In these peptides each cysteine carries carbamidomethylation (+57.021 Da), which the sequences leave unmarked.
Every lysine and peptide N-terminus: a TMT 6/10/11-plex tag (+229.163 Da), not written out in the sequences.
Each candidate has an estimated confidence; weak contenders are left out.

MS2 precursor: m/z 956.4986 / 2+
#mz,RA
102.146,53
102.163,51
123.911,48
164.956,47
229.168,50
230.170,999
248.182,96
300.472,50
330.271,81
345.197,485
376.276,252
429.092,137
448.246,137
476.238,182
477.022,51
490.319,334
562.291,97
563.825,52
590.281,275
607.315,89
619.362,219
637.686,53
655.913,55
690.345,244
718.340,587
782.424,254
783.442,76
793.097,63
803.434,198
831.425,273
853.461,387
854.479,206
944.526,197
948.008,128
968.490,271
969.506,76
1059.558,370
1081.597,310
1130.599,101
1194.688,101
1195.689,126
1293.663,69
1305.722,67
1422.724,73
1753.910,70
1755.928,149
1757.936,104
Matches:
- DMNQILDAYENK (confident, 99%)
Mods: only the fixed ones
Theoretical neutral mass: 1910.9814 Da
Bonds covered: 11 of 11
Precursor neutral mass: 1910.983 Da
Order taken from the database: none
Ion assignments: [(376.28, "y1"), (490.32, "y2"), (619.36, "y3"), (782.42, "y4"), (853.46, "y5"), (968.49, "y6"), (345.20, "b1"), (476.24, "b2"), (590.28, "b3"), (718.34, "b4"), (831.43, "b5"), (448.25, "a2"), (562.29, "a3"), (690.35, "a4"), (803.43, "a5"), (230.17, "tag ion")]

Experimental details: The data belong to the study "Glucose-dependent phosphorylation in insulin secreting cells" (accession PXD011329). Organism of origin: Rattus norvegicus. Conditions of this sample: strain: INS-1E; material: cell lysate; medium: Krebs-Ringer bicarbonate HEPES buffer; multiplexed conditions: high glucose 16.7 mM and low glucose 2.5 mM at 5, 30 and 60 min. The enzyme used for digestion was trypsin. The data come from LTQ Orbitrap Elite.